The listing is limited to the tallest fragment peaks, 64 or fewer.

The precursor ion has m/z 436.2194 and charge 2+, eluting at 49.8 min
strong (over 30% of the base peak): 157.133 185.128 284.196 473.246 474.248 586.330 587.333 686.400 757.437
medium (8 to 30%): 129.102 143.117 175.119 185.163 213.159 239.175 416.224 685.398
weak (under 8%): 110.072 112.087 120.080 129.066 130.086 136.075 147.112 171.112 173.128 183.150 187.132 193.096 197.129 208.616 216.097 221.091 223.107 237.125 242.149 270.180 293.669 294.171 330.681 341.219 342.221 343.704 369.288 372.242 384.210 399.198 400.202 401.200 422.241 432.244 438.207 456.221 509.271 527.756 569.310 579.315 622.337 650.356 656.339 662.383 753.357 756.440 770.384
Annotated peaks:
  147.112 y1
  422.241 y4
  509.271 y5
  656.339 y6
  770.384 y7
  216.097 b2
  129.102 y1-H2O
  130.086 y1-NH3
  753.357 y7-NH3
  120.080 imm F
Leading candidate: TNFSFAGK
Estimated confidence: 0.90
Also possible: none
Calculated monoisotopic mass: 870.4236 Da
Mass error: +0.8 ppm
Bond coverage: 5 of 7
Measured neutral mass: 870.424 Da

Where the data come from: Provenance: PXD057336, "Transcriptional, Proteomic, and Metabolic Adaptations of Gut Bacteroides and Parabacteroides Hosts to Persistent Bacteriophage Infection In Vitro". Proteolysis: trypsin. Mass spectrometer: Orbitrap Exploris 480. Fragmentation method: HCD.